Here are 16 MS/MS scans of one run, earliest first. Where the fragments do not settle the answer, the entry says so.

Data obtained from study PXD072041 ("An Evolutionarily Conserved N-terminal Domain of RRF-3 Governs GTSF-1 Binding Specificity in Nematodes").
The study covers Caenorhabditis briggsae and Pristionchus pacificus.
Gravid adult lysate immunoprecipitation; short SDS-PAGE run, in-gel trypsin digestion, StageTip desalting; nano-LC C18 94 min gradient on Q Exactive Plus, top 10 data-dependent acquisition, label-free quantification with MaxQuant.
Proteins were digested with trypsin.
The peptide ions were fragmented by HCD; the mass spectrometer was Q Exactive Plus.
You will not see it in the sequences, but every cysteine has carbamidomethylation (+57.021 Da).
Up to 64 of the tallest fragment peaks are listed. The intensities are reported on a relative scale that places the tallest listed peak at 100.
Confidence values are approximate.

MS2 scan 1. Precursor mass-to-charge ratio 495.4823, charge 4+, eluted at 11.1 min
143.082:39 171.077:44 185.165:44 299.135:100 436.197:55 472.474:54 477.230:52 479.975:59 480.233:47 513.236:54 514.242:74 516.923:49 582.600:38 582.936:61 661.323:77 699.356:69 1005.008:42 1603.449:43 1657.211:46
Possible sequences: unassigned

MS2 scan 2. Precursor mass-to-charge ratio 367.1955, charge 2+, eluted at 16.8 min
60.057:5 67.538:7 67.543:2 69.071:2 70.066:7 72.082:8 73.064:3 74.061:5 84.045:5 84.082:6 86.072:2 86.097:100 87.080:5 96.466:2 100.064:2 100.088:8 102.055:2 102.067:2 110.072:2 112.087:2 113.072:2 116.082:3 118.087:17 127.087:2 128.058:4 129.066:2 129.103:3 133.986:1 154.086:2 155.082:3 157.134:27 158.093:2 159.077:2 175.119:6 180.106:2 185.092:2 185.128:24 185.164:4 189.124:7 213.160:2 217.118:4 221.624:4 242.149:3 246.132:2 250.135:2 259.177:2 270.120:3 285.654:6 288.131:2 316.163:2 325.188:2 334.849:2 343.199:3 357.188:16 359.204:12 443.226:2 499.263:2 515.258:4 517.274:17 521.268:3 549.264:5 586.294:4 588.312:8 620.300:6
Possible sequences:
1) IASEASR	doubtful, 30%
Fragment matches: 84.045 (immonium E-H2O), 86.097 (immonium L/I), 102.055 (immonium E), 112.087 (immonium R-NH3), 157.134 (a2), 158.093 (y1-NH3), 159.077 (int AS), 175.119 (y1), 185.128 (b2), 316.163 (y3-NH3), 549.264 (y5), 620.300 (y6)

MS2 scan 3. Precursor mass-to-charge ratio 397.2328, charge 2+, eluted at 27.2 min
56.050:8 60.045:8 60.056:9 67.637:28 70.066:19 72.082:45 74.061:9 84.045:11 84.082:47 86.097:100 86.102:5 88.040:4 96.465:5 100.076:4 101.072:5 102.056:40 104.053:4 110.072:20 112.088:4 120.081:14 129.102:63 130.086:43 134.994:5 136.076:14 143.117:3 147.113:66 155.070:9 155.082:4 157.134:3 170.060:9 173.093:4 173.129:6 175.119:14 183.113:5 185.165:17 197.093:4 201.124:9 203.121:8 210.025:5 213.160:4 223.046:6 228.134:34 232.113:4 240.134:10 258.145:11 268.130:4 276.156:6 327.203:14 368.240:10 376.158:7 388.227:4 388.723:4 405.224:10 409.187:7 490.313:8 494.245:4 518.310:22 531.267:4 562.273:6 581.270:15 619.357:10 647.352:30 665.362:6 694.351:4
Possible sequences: not identified

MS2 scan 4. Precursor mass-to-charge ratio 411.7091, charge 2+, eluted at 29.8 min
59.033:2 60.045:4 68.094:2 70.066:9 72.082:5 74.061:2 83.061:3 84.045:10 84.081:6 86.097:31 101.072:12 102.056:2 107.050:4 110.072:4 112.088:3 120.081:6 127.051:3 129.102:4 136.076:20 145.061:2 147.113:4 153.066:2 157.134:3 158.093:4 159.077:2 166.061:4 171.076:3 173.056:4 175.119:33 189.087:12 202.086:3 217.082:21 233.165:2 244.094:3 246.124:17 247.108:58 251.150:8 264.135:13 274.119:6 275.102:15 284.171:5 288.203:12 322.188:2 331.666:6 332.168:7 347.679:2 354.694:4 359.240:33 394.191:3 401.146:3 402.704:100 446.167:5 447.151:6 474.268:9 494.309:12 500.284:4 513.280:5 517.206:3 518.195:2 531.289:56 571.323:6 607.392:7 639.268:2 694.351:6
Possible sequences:
1) QYGDAIR	confident, 98%
Species: Pristionchus pacificus
Fragment matches: 84.045 (immonium Q-NH3), 86.097 (immonium L/I), 101.072 (a1), 112.088 (immonium R-NH3), 136.076 (immonium Y), 145.061 (int GD-CO), 158.093 (y1-NH3), 173.056 (int GD), 175.119 (y1), 244.094 (int GDA), 264.135 (a2), 274.119 (b2-H2O), 275.102 (b2-NH3), 288.203 (y2), 347.679 (y6 2+), 359.240 (y3), 402.704 (precursor-H2O 2+), 446.167 (b4-H2O), 447.151 (b4-NH3), 474.268 (y4), 513.280 (y5-H2O), 517.206 (b5-H2O), 531.289 (y5), 694.351 (y6)

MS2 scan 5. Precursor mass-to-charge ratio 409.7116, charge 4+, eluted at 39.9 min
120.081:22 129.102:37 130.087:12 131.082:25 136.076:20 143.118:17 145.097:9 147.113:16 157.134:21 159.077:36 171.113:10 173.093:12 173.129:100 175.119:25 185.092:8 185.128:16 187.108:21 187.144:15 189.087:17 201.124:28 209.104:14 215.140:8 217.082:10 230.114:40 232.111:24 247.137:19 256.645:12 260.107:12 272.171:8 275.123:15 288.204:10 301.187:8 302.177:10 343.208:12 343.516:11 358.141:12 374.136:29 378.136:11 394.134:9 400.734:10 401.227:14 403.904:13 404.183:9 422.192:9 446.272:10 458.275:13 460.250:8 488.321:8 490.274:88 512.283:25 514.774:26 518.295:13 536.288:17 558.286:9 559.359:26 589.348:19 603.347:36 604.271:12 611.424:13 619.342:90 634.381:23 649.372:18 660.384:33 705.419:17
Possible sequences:
1) HHFVSPDDKIEGVR	tentative, 55%
Fragment matches: 120.081 (immonium F), 175.119 (y1), 275.123 (b2), 343.516 (y9 3+), 404.183 (b3-H2O), 422.192 (b3), 460.250 (y4), 514.774 (y9 2+), 558.286 (y10 2+)

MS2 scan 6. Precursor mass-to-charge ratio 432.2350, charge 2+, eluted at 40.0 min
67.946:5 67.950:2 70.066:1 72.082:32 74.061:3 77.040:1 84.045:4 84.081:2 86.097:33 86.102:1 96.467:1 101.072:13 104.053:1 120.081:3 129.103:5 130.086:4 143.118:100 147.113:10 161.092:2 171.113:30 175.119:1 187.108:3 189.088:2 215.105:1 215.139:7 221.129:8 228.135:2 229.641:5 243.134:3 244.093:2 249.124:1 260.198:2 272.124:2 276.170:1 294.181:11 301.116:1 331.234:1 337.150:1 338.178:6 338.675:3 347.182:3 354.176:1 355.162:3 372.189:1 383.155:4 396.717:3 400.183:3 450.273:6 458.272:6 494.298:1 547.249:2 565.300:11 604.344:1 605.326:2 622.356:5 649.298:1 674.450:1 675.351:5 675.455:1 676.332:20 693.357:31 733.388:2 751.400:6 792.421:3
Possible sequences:
1) AVQDGVFK	fairly confident, 95%
Species: Pristionchus pacificus
Fragment matches: 72.082 (immonium V), 84.045 (immonium Q-NH3), 84.081 (immonium K-NH3), 101.072 (immonium Q), 120.081 (immonium F), 129.103 (y1-H2O), 130.086 (y1-NH3), 143.118 (a2), 147.113 (y1), 171.113 (b2), 228.135 (int VQ), 244.093 (int QD), 272.124 (int DGV), 276.170 (y2-H2O), 294.181 (y2), 301.116 (int QDG), 338.178 (y6-H2O 2+), 347.182 (y6 2+), 396.717 (y7 2+), 400.183 (int VQDG), 450.273 (y4), 565.300 (y5), 675.351 (y6-H2O), 676.332 (y6-NH3), 693.357 (y6), 792.421 (y7)

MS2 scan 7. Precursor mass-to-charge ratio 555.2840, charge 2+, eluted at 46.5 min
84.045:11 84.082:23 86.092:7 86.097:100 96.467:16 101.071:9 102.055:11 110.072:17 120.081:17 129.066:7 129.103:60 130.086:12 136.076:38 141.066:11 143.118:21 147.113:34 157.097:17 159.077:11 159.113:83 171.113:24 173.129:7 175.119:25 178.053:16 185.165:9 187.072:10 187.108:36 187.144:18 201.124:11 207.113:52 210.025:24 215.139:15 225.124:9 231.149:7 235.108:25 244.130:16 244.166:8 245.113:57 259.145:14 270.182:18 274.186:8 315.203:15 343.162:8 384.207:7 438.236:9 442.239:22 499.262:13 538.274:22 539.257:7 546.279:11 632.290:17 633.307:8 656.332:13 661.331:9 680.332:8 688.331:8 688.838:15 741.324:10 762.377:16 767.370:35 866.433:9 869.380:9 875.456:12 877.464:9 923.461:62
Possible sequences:
1) SVGVSNYEVR	fairly confident, 90%
Species: Pristionchus pacificus
Fragment matches: 84.045 (immonium E-H2O), 102.055 (immonium E), 136.076 (immonium Y), 159.113 (a2), 175.119 (y1), 187.108 (b2), 244.130 (b3), 274.186 (y2), 546.279 (precursor-H2O 2+), 680.332 (y5), 767.370 (y6), 866.433 (y7), 923.461 (y8)

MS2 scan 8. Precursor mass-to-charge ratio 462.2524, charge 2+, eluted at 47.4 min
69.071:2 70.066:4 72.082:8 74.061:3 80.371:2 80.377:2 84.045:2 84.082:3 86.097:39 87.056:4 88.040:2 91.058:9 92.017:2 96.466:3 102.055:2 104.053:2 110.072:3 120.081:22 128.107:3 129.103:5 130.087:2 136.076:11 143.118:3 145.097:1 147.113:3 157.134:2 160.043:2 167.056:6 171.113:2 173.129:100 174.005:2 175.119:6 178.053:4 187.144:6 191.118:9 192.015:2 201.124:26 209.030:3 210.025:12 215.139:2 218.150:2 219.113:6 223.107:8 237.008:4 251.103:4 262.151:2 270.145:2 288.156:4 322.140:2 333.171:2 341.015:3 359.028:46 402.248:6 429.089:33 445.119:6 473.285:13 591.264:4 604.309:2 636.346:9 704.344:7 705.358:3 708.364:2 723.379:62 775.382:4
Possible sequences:
1) SISYALNR	leaning, 75%
Fragment matches: 86.097 (immonium L/I), 87.056 (immonium N), 136.076 (immonium Y), 173.129 (a2), 175.119 (y1), 201.124 (b2), 223.107 (int SY-CO), 251.103 (int SY), 270.145 (b3-H2O), 288.156 (b3), 322.140 (int SYA), 402.248 (y3), 473.285 (y4), 636.346 (y5), 723.379 (y6)

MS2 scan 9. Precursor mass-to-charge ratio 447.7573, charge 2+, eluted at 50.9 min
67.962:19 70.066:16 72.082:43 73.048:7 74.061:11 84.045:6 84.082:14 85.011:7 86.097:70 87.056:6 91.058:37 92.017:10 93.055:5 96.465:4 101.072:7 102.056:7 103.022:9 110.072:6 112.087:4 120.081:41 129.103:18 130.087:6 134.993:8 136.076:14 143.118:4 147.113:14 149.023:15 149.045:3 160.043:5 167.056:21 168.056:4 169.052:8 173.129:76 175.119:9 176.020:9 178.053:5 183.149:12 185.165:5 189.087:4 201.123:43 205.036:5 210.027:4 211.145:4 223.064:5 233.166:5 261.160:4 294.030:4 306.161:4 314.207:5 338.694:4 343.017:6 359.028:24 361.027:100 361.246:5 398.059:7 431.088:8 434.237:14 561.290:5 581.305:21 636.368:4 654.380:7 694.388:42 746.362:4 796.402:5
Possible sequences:
1) TVLFTSAR	tentative, 50%
Fragment matches: 72.082 (immonium V), 74.061 (a1), 86.097 (immonium L/I), 112.087 (immonium R-NH3), 120.081 (immonium F), 173.129 (a2), 175.119 (y1), 189.087 (int TS), 201.123 (b2), 233.166 (int LF-CO), 261.160 (int LF), 314.207 (b3), 338.694 (y6-H2O 2+), 434.237 (y4), 581.305 (y5), 694.388 (y6)

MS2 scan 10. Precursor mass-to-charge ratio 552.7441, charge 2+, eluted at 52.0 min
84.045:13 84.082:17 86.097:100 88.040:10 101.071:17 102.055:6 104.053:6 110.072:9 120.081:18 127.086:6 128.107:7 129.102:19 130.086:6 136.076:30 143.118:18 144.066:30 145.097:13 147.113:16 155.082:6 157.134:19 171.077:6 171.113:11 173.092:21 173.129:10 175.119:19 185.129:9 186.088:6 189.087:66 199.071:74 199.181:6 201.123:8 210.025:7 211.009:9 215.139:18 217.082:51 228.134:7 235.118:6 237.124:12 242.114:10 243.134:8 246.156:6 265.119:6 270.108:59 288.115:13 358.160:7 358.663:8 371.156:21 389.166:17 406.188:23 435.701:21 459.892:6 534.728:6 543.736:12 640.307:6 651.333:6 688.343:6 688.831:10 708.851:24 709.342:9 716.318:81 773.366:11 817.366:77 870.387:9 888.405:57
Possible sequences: unassigned

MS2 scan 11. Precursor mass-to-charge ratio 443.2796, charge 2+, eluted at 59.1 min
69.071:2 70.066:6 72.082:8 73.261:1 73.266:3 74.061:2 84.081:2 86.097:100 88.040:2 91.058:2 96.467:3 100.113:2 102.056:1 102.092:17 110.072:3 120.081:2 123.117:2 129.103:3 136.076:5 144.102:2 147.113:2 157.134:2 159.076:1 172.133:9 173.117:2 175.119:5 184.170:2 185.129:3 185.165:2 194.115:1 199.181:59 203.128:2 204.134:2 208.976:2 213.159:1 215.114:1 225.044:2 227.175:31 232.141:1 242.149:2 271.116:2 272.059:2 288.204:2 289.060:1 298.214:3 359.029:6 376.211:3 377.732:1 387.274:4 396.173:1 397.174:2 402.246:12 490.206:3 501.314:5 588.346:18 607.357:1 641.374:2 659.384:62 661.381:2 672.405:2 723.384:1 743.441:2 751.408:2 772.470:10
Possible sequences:
1) ILASVGLGR	confident, 98%
Species: Pristionchus pacificus
Fragment matches: 72.082 (immonium V), 86.097 (immonium L/I), 157.134 (int LA-CO), 159.076 (int AS), 175.119 (y1), 185.129 (int LA), 199.181 (a2), 215.114 (y2-NH3), 227.175 (b2), 232.141 (y2), 298.214 (b3), 377.732 (y8-H2O 2+), 402.246 (y4), 501.314 (y5), 588.346 (y6), 641.374 (y7-H2O), 659.384 (y7), 772.470 (y8)

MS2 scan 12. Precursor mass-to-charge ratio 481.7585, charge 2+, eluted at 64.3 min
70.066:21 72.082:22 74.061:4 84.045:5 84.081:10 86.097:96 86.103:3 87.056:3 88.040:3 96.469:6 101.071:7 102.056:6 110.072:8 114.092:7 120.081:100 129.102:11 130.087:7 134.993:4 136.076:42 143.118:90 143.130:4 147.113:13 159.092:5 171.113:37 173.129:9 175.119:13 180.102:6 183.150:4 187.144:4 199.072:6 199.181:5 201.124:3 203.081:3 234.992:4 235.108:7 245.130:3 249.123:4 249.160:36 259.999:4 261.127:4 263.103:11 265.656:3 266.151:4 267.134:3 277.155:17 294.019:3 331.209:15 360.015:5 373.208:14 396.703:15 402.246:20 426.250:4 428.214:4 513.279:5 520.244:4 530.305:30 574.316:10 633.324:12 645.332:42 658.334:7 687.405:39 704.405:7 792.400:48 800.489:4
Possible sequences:
1) GLFDQAGVR	fairly confident, 90%
Species: Pristionchus pacificus
Fragment matches: 72.082 (immonium V), 84.045 (immonium Q-NH3), 86.097 (immonium L/I), 88.040 (immonium D), 101.071 (immonium Q), 120.081 (immonium F), 143.118 (a2), 171.113 (b2), 175.119 (y1), 235.108 (int FD-CO), 263.103 (int FD), 265.656 (y5 2+), 331.209 (y3), 396.703 (y7 2+), 402.246 (y4), 513.279 (y5-NH3), 530.305 (y5), 645.332 (y6), 792.400 (y7)

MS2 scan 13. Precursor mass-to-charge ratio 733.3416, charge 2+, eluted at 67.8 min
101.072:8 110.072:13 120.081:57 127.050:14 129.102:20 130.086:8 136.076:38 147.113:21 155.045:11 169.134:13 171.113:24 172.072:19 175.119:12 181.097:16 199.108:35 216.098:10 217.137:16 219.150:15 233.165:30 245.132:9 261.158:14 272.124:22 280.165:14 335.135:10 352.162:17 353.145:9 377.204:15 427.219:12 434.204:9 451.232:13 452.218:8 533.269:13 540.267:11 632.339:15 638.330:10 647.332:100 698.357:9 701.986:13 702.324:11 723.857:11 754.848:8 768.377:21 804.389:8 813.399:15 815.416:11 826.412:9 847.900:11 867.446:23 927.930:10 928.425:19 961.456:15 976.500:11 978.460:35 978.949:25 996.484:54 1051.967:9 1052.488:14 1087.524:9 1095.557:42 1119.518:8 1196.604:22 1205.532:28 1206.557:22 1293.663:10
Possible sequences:
1) FLDEDDVVAGETR	tentative, 60%
Fragment matches: 120.081 (immonium F), 175.119 (y1), 233.165 (a2), 261.158 (b2), 533.269 (y5), 632.339 (y6), 961.456 (y9), 1205.532 (y11)
Likely co-fragmented peptide: GNPTVEVDLYTEK (2+, m/z 732.87): 147.113 (y1), 172.072 (b2), 377.204 (y3), 540.267 (y4), 768.377 (y6), 867.446 (y7), 996.484 (y8), 1095.557 (y9), 1196.604 (y10), 1293.663 (y11)

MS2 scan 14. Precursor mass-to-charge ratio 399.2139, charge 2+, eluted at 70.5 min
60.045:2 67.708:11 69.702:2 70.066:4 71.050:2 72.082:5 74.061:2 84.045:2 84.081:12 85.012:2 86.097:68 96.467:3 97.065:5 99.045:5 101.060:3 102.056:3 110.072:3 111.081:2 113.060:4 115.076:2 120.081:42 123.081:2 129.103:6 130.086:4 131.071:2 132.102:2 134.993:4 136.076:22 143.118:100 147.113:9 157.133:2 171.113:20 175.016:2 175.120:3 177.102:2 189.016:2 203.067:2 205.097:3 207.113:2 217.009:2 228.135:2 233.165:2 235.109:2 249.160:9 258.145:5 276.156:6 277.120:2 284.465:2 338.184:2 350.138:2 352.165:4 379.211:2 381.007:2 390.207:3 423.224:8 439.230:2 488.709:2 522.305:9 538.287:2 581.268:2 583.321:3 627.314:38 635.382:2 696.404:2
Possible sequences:
1) GLGFFEK	tentative, 50%
Fragment matches: 84.045 (immonium E-H2O), 84.081 (immonium K-NH3), 86.097 (immonium L/I), 102.056 (immonium E), 120.081 (immonium F), 129.103 (y1-H2O), 130.086 (y1-NH3), 143.118 (a2), 147.113 (y1), 171.113 (b2), 177.102 (int GF-CO), 205.097 (int GF), 228.135 (b3), 258.145 (y2-H2O), 276.156 (y2), 277.120 (int FE), 352.165 (int GFF), 390.207 (precursor-H2O 2+), 423.224 (y3), 627.314 (y5)

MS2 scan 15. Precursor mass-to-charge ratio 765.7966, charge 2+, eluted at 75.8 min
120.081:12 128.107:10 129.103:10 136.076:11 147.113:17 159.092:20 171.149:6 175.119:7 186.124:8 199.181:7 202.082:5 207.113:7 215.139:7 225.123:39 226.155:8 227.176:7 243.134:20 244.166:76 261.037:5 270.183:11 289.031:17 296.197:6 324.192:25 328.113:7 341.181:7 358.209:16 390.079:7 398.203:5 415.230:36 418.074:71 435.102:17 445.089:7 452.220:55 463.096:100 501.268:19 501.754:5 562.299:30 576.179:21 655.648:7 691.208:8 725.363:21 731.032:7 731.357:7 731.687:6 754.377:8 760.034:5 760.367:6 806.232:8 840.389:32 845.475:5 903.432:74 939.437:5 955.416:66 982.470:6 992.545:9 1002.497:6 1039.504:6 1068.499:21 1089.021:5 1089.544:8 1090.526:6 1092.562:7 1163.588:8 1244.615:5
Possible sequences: none found

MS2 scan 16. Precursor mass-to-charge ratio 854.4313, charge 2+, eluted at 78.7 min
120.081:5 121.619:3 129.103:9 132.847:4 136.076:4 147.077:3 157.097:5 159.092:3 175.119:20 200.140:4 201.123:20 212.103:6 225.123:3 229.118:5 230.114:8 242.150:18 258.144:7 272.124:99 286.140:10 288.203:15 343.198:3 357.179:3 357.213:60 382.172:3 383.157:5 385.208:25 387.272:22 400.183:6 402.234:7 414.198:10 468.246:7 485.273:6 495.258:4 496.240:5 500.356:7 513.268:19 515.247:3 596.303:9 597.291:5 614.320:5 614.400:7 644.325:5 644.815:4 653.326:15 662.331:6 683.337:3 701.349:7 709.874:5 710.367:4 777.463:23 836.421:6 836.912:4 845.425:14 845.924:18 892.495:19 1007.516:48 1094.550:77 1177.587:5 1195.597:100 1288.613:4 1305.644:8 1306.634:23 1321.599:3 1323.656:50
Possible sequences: unidentified